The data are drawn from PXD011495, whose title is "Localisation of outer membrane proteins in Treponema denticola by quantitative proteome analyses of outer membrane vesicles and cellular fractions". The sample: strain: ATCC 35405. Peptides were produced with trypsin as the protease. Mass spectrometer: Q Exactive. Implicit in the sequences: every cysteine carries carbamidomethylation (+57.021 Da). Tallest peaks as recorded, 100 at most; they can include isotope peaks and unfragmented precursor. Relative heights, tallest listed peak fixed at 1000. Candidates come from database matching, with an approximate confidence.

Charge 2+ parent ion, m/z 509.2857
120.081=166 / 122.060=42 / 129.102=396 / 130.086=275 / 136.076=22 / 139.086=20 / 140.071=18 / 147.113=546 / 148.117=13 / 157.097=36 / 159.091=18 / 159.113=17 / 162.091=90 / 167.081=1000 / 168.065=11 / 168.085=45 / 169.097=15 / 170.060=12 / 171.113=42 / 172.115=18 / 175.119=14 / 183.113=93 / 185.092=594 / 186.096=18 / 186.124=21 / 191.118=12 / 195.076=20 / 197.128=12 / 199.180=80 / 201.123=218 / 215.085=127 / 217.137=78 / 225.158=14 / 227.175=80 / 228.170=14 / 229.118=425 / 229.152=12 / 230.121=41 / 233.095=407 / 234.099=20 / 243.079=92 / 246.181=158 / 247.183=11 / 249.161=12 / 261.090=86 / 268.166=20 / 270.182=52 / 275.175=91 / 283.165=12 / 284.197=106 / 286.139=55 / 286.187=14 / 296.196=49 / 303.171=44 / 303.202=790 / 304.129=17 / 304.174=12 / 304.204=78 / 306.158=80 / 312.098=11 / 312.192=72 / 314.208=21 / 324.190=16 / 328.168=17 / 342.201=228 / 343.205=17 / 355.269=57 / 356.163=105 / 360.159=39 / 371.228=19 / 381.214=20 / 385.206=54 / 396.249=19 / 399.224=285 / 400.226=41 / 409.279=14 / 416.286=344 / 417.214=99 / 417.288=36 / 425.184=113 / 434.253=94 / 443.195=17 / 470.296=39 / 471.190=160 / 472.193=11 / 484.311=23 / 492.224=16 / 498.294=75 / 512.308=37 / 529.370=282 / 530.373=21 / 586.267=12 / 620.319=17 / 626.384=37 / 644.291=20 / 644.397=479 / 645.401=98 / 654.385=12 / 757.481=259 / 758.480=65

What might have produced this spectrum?
EMLDLIGVK 99%

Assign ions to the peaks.
129.102 y1-H2O, 130.086 y1-NH3, 147.113 y1, 148.117 y1 iso1, 157.097 int(GV), 171.113 int(IG), 199.180 int(LI-CO), 201.123 int(LD-CO), 227.175 int(LI), 228.170 y2-H2O, 229.118 int(LD), 229.152 y2-NH3, 230.121 int(LD) iso1, 233.095 a2, 234.099 a2 iso1, 243.079 b2-H2O, 246.181 y2, 247.183 y2 iso1, 261.090 b2, 270.182 int(IGV), 284.197 int(LIG), 303.202 y3, 304.204 y3 iso1, 342.201 int(LDL), 343.205 int(LDL) iso1, 356.163 b3-H2O, 360.159 int(MLD), 399.224 int(DLIG), 400.226 int(DLIG) iso1, 416.286 y4, 417.288 y4 iso1, 471.190 b4-H2O, 472.193 b4-H2O iso1, 529.370 y5, 530.373 y5 iso1, 626.384 y6-H2O, 644.397 y6, 645.401 y6 iso1, 757.481 y7, 758.480 y7 iso1